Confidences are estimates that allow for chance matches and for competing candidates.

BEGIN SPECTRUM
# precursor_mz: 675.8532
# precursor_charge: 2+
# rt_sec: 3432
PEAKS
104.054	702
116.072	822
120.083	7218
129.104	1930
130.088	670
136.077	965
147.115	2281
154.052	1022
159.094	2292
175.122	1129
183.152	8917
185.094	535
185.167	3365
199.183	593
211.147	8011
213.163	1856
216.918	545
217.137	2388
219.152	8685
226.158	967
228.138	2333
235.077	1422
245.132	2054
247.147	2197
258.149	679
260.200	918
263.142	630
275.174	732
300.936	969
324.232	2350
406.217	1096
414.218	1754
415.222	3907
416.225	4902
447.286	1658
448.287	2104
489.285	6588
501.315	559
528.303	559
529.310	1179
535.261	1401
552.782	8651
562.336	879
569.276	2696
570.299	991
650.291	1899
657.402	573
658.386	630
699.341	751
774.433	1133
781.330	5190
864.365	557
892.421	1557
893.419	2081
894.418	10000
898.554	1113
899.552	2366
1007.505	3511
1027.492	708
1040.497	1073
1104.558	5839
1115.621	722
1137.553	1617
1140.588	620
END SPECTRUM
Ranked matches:
#1 FVPLLMDEMQK - 99%
Modified residues: none
Calculated mass: 1349.6723 Da
Explained intensity: 55%
Bonds covered: 9 of 10
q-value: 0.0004
Measured neutral mass: 1349.692 Da
Stretches of unproven order: F1-V2
Fragment matches: 104.054 (M immonium) | 120.083 (F immonium) | 129.104 (y1-18) | 130.088 (y1-17) | 147.115 (y1) | 183.152 (int PL-28) | 211.147 (int PL) | 219.152 (a2) | 247.147 (b2) | 258.149 (y2-17) | 275.174 (y2) | 324.232 (int PLL) | 406.217 (y3) | 535.261 (y4) | 552.782 (y9(2+)) | 570.299 (int PLLMD) | 650.291 (y5) | 781.330 (y6) | 894.418 (y7) | 1007.505 (y8) | 1104.558 (y9)

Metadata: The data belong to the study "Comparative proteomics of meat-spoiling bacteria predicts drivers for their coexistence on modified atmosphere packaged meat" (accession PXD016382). The sample: material: bacterial cells; medium: meat simulation medium; time: exponential growth phase. Peptides were produced with trypsin as the protease. Instrument: Q Exactive HF-X (fragmentation by HCD).